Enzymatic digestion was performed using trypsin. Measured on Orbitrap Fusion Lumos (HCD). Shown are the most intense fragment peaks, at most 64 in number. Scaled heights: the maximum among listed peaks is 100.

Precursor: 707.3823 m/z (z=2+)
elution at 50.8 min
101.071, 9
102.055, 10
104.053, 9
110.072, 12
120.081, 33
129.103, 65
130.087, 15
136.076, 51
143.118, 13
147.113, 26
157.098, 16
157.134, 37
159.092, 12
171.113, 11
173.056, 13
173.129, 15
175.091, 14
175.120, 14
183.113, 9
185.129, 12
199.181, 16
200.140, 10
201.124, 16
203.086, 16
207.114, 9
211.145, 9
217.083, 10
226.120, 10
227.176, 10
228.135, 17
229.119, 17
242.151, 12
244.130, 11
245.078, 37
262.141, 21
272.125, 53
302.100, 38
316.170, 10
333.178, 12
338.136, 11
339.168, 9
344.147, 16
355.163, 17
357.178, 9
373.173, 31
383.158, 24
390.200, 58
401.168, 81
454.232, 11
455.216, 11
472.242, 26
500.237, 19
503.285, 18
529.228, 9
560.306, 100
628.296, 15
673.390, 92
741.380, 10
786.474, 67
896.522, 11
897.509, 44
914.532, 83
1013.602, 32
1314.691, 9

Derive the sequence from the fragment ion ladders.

The precursor's neutral mass is 1412.750 Da, given m/z 707.3823 and charge 2+.

With water plus a proton (19.018) as the starting point, the y ladder from the C-terminus reads:
y1 147.113: +128.095 = K
y2 262.141: +115.028 = D
y3 333.178: +71.037 = A
y4 390.200: +57.022 = G
y5 503.285: +113.085 = L/I
y6 560.306: +57.021 = G
y7 673.390: +113.084 = L/I
y8 786.474: +113.084 = L/I
y9 914.532: +128.058 = Q
y10 1013.602: +99.070 = V
y(n) 1314.691: +301.089 = maybe D + W; order not shown
Mass difference, last y ion to MH+: 99.07 = V

Take a proton (1.007) as the start and read the b series from the N-terminus:
b(n) 157.098: +156.091 = maybe R, or G + V; order not shown
b(n) 272.125: +115.027 = D
b(n) 401.168: +129.043 = E
b(n) 500.237: +99.069 = V
b(n) 628.296: +128.059 = Q
b(n) 741.380: +113.084 = L/I

The complement of y 1314.691 lies 57.02 from b 157.098: G

With a calculated mass of 1412.751 Da, VGDEVQILGLGADK is the matched peptide. The steps do not tell L from I, so the letters chosen there are not shown by the ladders.

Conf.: 0.99
Matched peaks: y1 +K at 147.113, y2 +D at 262.141, y3 +A at 333.178, y4 +G at 390.200, y5 +L at 503.285, y6 +G at 560.306, y7 +L at 673.390, y8 +I at 786.474, y9 +Q at 914.532, y10 +V at 1013.602, y13 +GDE at 1314.691, b2 +VG at 157.098, b3 +D at 272.125, b4 +E at 401.168, b5 +V at 500.237, b6 +Q at 628.296, b7 +I at 741.380, y1-NH3 at 130.087, y4-NH3 at 373.173, y9-H2O at 896.522, y9-NH3 at 897.509, b4-H2O at 383.158, a2 at 129.103, a3 at 244.130, a5 at 472.242, int(LG-CO) at 143.118, int(LG) at 171.113, int(GD) at 173.056, int(IL-CO) at 199.181, int(VQ-CO) at 200.140, int(EV-CO) at 201.124, int(DE-CO) at 217.083, int(IL) at 227.176, int(VQ) at 228.135, int(EV) at 229.119, int(QI) at 242.151, int(DE) at 245.078, int(GDE) at 302.100, int(EVQ-H2O) at 339.168, int(DEV) at 344.147, int(EVQ) at 357.178, immonium Q at 101.071, immonium E at 102.055